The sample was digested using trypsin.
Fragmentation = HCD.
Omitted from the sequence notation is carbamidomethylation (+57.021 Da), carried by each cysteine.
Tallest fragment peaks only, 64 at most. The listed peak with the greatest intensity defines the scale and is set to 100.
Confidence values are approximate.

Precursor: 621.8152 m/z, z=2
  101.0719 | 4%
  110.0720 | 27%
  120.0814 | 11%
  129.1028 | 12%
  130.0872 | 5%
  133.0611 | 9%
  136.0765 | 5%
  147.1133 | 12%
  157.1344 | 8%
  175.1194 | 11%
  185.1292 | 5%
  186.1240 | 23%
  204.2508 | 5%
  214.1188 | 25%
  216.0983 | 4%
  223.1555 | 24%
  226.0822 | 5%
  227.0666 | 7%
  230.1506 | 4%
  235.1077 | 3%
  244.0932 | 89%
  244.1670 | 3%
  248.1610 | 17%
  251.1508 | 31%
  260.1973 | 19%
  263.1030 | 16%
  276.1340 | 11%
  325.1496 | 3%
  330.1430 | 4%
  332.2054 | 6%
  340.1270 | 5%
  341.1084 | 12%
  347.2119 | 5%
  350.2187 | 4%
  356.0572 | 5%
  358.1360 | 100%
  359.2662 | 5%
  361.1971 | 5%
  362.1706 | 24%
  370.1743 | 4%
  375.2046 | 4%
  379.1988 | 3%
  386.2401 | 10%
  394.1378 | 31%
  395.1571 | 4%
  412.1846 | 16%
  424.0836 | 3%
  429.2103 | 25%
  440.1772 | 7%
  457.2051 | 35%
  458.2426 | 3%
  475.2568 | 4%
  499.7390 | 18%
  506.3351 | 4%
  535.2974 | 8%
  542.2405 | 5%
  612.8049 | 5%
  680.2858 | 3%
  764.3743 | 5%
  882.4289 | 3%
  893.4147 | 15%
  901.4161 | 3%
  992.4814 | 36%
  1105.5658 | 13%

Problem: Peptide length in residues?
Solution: Peptide length = 11 residues.

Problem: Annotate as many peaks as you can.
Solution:
175.12,y1
535.30,y5
764.37,y7
893.41,y8
992.48,y9
1105.57,y10
251.15,b2
350.22,b3
332.21,b3-H2O
223.16,a2
612.80,precursor-H2O++
214.12,int(VGG)
362.17,int(DFV)
110.07,imm H
120.08,imm F

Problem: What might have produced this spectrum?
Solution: HLVENDFVGGR (secure)

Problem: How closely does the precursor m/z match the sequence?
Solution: The mass error is +0.5 ppm, as the calculated m/z is 621.8149.

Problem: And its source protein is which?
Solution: Plakophilin-2 (PKP2, Q99959), residues 91 to 101.

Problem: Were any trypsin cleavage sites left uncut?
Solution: It has none.

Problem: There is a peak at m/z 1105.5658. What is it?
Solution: m/z 1105.5658 corresponds to y10, i.e. the last 10 residues (LVENDFVGGR), charge 1+.